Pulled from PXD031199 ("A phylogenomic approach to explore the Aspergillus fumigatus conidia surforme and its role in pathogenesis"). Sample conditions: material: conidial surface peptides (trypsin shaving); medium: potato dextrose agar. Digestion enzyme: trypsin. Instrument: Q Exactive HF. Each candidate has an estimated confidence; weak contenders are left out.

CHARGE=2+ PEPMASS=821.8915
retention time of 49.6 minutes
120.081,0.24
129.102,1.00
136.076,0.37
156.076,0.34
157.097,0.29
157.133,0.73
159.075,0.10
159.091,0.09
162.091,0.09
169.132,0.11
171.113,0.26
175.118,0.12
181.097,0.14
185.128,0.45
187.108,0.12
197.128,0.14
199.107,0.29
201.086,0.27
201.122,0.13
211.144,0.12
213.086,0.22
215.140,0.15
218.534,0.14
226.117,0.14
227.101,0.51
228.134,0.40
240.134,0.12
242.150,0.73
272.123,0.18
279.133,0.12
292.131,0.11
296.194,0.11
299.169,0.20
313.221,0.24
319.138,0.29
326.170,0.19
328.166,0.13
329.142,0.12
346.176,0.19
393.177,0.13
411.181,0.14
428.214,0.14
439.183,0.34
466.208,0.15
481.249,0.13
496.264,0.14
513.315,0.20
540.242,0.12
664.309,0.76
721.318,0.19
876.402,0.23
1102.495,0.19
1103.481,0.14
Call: AIGVAEPEPDPTFYH (confidence 99%)
Chemical formula: C76H107N17O24; Calculated mass: 1641.7675 Da; Intensity explained: 43%; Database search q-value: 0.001; Neutral mass: 1641.768 Da; Termini: one end was not made by the enzyme; Stretches of unproven order: A1-I2, V4-E6, P7-D10, P11-T12
Peak identities: 664.309 y5, 157.133 a2, 242.150 b3, 185.128 b2, 228.134 GVA internal, 136.076 Imm-Y, 439.183 PEPD internal, 156.076 y1, 319.138 y2, 120.081 Imm-F, 721.318 PDPTFY internal, 346.176 PTF internal, 1102.495 y9, 466.208 y3, 328.166 PTF-H2O internal